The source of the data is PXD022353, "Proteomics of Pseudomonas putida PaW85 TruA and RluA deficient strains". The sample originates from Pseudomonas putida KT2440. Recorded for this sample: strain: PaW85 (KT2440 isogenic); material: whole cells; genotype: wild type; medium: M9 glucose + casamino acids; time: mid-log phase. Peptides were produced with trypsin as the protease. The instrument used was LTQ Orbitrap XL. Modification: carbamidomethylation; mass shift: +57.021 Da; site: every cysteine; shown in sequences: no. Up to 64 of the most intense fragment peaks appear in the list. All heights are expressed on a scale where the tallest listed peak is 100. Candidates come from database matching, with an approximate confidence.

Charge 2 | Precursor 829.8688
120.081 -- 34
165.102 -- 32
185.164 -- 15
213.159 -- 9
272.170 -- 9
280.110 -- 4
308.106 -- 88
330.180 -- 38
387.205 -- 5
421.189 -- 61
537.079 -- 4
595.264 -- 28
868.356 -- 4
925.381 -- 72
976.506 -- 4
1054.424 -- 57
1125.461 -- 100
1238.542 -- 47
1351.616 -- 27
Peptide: FCLLAEGSADCYPR
Match confidence: 0.99
Close rivals: none found
PTMs: only the fixed ones
Formula: C71H107N19O23S2
Calculated monoisotopic mass: 1657.7229 Da
Bond coverage: 8 of 13
Protein match: 3'(2'),5'-bisphosphate nucleotidase CysQ (cysQ, Q88R73)
Location: 192-205
Protein's organism: Pseudomonas putida
Ion assignments: 120.081 is imm(F); 272.170 is y2; 280.110 is a2; 308.106 is b2; 387.205 is int(CLL); 421.189 is b3; 595.264 is y4; 868.356 is y7; 925.381 is y8; 1054.424 is y9; 1125.461 is y10; 1238.542 is y11; 1351.616 is y12